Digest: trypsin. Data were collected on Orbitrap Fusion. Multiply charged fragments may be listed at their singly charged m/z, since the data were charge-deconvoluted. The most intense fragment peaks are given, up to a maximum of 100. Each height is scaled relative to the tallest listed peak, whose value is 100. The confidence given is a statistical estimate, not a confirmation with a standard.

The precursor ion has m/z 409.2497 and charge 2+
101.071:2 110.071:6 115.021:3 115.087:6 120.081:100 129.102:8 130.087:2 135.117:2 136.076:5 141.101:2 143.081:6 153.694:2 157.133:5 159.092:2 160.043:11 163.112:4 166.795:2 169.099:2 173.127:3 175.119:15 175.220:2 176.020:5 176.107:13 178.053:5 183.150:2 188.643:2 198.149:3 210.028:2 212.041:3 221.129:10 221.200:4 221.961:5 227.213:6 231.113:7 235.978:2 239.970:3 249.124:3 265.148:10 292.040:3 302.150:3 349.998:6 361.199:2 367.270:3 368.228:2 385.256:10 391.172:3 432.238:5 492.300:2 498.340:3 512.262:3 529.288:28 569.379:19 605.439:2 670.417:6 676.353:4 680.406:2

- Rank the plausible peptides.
    FTAIPLR: 99%

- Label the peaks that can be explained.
  120.08 [immonium F], 175.12 [y1], 221.13 [a2], 231.11 [b2-H2O], 249.12 [b2], 302.15 [b3-H2O], 368.23 [y3-NH3], 385.26 [y3], 498.34 [y4], 569.38 [y5], 670.42 [y6]

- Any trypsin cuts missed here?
  There are none.

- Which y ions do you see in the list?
  y1, y3, y4, y5 and y6.

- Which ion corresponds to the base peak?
  mz=120.081; ion=immonium F; description=the immonium ion of phenylalanine